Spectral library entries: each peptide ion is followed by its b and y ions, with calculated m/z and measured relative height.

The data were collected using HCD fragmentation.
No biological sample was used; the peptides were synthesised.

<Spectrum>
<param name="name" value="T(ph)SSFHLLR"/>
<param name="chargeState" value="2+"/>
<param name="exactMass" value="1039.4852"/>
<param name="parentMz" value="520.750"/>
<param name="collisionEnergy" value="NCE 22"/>
<moz>175.119 269.053 269.677 288.203 343.211 356.085 386.727 401.287 430.243 538.346 685.414 772.446 859.478 866.381</moz>
<intensity>430 150 110 450 380 70 800 470 890 740 1000 350 230 90</intensity>
<assignment>"y1" "b2" "y4²⁺" "y2" "y5²⁺" "b3" "y6²⁺" "y3" "y7²⁺" "y4" "y5" "y6" "y7" "b7"</assignment>
</Spectrum>

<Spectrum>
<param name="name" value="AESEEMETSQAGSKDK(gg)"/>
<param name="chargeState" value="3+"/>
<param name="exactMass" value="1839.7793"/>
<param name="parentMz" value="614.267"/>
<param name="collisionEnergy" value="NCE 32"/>
<moz>201.087 261.156 288.119 296.158 324.669 360.188 376.183 417.162 424.217 467.733 504.278 518.257 546.204 582.778 591.310 648.331 677.245 712.820 719.368 806.287 820.857 847.427 907.335 934.459 994.367 1035.506 1164.549 1295.590 1424.632</moz>
<intensity>630 140 120 10 20 20 170 60 20 20 160 20 100 10 290 1000 70 40 870 80 90 90 50 280 20 220 140 40 10</intensity>
<assignment>"b2" "y1" "b3" "y4²⁺" "y5²⁺" "y6²⁺" "y2" "b4" "y7²⁺" "y8²⁺" "y3" "y9²⁺" "b5" "y10²⁺" "y4" "y5" "b6" "y12²⁺" "y6" "b7" "y14²⁺" "y7" "b8" "y8" "b9" "y9" "y10" "y11" "y12"</assignment>
</Spectrum>

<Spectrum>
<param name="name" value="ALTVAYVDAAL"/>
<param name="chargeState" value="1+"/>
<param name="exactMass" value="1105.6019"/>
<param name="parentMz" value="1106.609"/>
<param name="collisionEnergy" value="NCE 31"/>
<moz>185.128 203.139 286.176 385.245 456.282 619.345 718.413 833.440 904.477</moz>
<intensity>104 39 559 545 1000 636 221 156 117</intensity>
<assignment>"b2" "y2" "b3" "b4" "b5" "b6" "b7" "b8" "b9"</assignment>
</Spectrum>

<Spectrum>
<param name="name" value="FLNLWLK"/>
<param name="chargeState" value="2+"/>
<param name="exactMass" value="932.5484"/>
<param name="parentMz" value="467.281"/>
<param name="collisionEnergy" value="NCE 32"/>
<moz>147.113 260.197 261.160 375.203 446.276 559.360 673.403 786.487</moz>
<intensity>320 450 300 150 530 190 1000 360</intensity>
<assignment>"y1" "y2" "b2" "b3" "y3" "y4" "y5" "y6"</assignment>
</Spectrum>

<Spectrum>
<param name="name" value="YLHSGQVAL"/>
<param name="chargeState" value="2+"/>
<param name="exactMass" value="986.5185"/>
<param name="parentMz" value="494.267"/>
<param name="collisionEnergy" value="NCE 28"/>
<moz>132.102 203.139 302.207 343.666 393.201 414.214 428.719 501.246 558.267 686.326 711.378 785.394 856.431</moz>
<intensity>550 580 20 130 160 120 60 50 40 910 20 1000 520</intensity>
<assignment>"y1" "y2" "y3" "b6²⁺" "b7²⁺" "b3" "b8²⁺" "b4" "b5" "b6" "y7" "b7" "b8"</assignment>
</Spectrum>